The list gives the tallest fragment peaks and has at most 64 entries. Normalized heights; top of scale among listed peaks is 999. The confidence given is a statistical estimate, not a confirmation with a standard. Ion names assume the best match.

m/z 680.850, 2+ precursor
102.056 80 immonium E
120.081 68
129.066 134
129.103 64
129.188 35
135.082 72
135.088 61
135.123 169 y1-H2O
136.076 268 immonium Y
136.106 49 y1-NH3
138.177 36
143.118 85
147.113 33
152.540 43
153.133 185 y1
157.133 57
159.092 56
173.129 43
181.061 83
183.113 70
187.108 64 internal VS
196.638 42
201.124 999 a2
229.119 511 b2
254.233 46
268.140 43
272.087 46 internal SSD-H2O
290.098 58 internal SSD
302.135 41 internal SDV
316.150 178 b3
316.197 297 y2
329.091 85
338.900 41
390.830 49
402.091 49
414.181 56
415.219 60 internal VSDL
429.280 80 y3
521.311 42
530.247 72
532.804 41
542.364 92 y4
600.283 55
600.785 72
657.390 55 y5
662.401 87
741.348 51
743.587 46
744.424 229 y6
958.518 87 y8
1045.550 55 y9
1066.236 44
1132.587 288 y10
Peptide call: VESSDVSDLLYK[Label:13C(6)]
Reliability: very strong, 99%
Competing matches: none in contention
Modified residues: a heavy SILAC label on K12 | Theoretical neutral mass: 1359.6865 Da | Backbone bonds with an ion: 9 of 11 | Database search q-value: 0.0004 | Source protein: Proteasome subunit beta type-8 (Psmb8, P28063) | Residues: 259-270 | Organism: Mus musculus | Observed mass: 1359.685 Da | Order taken from the database: V1-E2, D5-V6

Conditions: The sample originates from Mus musculus. Conditions of this sample: treatment: germ-free. Enzyme used for proteolysis: trypsin. The spectra were recorded with HCD fragmentation.